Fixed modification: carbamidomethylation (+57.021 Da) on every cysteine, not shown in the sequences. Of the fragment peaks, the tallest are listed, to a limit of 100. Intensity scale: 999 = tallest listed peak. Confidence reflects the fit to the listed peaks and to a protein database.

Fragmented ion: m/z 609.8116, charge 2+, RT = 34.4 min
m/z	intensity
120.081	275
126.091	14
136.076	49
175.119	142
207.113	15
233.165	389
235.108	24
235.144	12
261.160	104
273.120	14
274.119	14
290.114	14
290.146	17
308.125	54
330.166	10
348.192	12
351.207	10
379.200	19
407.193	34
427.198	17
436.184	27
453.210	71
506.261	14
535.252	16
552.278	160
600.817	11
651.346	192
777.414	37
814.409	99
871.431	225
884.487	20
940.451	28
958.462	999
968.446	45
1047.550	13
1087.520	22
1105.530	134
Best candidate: LFSGYVVYDR, near certain, 99%
PTMs: none
Share of listed intensity explained: 93%
Backbone bonds with an ion: 9 of 9
Protein match: Uncharacterized protein (Fjoh_2061, A5FI85)
Taxon: Flavobacterium johnsoniae
Measured neutral mass: 1217.609 Da
Interpreted peaks: 120.081 -> Imm-F, 136.076 -> Imm-Y, 175.119 -> y(1), 207.113 -> internal-FS-CO, 233.165 -> a(2), 235.108 -> internal-FS, 261.160 -> b(2), 273.120 -> y(2)-NH3, 290.114 -> internal-SGY-H2O, 290.146 -> y(2), 308.125 -> internal-SGY, 348.192 -> b(3), 407.193 -> internal-SGYV, 436.184 -> y(3)-NH3, 453.210 -> y(3), 535.252 -> y(4)-NH3, 552.278 -> y(4), 651.346 -> y(5), 814.409 -> y(6), 871.431 -> y(7), 940.451 -> y(8)-H2O, 958.462 -> y(8), 1087.520 -> y(9)-H2O, 1105.530 -> y(9)

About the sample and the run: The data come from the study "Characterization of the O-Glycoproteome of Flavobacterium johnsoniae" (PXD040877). Source organism: Flavobacterium johnsoniae UW101. The sample: strain: UW101; extract: SDS-PAGE gel bands, trypsin digest. Protease: trypsin. Note that the instrument was Orbitrap Fusion Lumos.